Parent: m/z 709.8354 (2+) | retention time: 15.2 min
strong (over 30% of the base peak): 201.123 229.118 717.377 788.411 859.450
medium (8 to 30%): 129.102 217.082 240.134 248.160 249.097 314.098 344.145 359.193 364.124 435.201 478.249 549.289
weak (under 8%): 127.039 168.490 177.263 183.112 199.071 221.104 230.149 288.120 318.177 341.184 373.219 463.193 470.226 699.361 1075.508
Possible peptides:
1) VEDSEAAPAATETK	99%
Mods: none
Chemical formula: C58H95N15O26
Precursor mass error: -0.7 ppm
Intensity explained: 74%
Bond coverage: 8 of 13
Residues whose order the peaks leave open: V1-E2, S4-E5, P8-A9, T11-E12, T13-K14
Peak identities:
- 129.102: y1-H2O
- 199.071: int. SE-H2O
- 201.123: a2
- 217.082: int. SE
- 229.118: b2
- 230.149: y2-H2O
- 240.134: int. AAP
- 248.160: y2
- 288.120: int. SEA
- 341.184: int. PAAT
- 344.145: b3
- 359.193: y7(2+)
- 470.226: int. PAATE
- 478.249: y4
- 549.289: y5
- 699.361: y7-H2O
- 717.377: y7
- 788.411: y8
- 859.450: y9

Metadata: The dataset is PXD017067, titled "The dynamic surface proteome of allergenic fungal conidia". Recorded for this sample: material: resting conidia. The sample was digested using trypsin. The instrument used was Q Exactive.